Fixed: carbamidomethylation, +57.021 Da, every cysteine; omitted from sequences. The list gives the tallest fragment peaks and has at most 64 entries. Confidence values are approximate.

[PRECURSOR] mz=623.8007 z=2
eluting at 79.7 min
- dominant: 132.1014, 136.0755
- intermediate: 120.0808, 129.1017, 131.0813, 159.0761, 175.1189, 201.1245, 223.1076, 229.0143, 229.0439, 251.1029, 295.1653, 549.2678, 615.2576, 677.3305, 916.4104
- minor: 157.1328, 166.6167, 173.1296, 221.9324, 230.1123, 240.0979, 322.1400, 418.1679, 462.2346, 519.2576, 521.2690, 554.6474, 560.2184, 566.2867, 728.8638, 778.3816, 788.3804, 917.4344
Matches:
1. SAYGGLQTSSYL | 99%
PTMs: none | Calculated mass: 1245.5877 Da | Mass error: -0.7 ppm | Bond coverage: 7 of 11 | Protein match: Neurofilament light polypeptide (NEFL, P07196) | Protein positions: 422-433 | Residues the ladder does not order: S1-A2, G4-L6
Fragment annotation:
mz,ion
132.10,y1
295.17,y2
159.08,b2
322.14,b3
549.27,b6
677.33,b7
778.38,b8
418.17,b5-H2O
131.08,a2
521.27,a6
223.11,internal SY-CO
230.11,internal QT
251.10,internal SY
136.08,immonium Y

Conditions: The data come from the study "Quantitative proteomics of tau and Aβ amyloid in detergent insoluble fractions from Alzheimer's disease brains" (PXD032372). Species: Homo sapiens. Sample conditions: material: frontal cortex; clinical group: Alzheimer's disease. Proteins were cut into peptides with trypsin. Spectra from Orbitrap Eclipse, fragmentation method HCD.